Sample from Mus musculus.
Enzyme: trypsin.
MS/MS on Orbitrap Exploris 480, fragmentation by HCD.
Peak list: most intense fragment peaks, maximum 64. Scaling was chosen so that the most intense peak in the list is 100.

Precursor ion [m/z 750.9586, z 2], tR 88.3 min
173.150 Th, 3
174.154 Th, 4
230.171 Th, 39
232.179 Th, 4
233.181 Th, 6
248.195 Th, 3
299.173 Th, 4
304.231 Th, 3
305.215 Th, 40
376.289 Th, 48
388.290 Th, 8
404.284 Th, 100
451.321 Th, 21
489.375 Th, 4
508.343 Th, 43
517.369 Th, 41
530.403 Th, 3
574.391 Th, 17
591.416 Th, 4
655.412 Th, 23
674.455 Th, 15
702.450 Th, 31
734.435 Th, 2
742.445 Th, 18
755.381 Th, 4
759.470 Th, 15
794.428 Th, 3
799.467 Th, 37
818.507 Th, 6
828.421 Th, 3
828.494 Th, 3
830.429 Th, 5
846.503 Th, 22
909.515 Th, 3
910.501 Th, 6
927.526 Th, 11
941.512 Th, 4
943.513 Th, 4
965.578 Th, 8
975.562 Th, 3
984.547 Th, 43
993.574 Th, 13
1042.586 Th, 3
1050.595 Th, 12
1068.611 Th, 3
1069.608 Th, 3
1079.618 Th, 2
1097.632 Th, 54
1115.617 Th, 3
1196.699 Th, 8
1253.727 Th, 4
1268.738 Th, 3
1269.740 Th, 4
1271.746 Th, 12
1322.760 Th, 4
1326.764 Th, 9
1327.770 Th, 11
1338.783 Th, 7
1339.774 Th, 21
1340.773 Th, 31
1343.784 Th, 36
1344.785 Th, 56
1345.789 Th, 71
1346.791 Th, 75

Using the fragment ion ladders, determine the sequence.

Precursor at m/z 750.9586 and 2+, hence neutral mass 1499.903 Da.

The y ions, taken from the C-terminus, build up from water plus a proton (19.018):
y1 451.321: +432.303 = K(+304.21)
y2 508.343: +57.022 = G
y3 655.412: +147.069 = F
y4 742.445: +87.033 = S
y5 799.467: +57.022 = G
y6 927.526: +128.059 = Q
y7 984.547: +57.021 = G
y8 1097.632: +113.085 = L/I
Mass difference, last y ion to MH+: 403.28 = V with the terminal +304.21

Reading the b ions from the N-terminus, with a proton (1.007) as the start:
b1 404.284: +403.277 = V with the terminal +304.21
b2 517.369: +113.085 = L/I
b3 574.391: +57.022 = G
b4 702.450: +128.059 = Q
b5 759.470: +57.020 = G
b6 846.503: +87.033 = S
b7 993.574: +147.071 = F
b8 1050.595: +57.021 = G
MH+ less water exceeds the last b ion by 432.30, corresponding to K(+304.21)

Sequence matched: (+304.21)-VLGQGSFGK(+304.21) (theoretical mass 1499.896 Da). The masses do not tell L from I, so that choice is not read from the ladders.

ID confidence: 0.99
Marked peaks: 299.173 = int. LGQ, 305.215 = intact tag, 376.289 = a1, 404.284 = b1, 451.321 = y1, 489.375 = a2, 508.343 = y2, 517.369 = b2, 574.391 = b3, 655.412 = y3, 674.455 = a4, 702.450 = b4, 742.445 = y4, 759.470 = b5, 799.467 = y5, 818.507 = a6, 828.494 = b6-H2O, 846.503 = b6, 909.515 = y6-H2O, 910.501 = y6-NH3, 927.526 = y6, 965.578 = a7, 975.562 = b7-H2O, 984.547 = y7, 993.574 = b7, 1050.595 = b8, 1079.618 = y8-H2O, 1097.632 = y8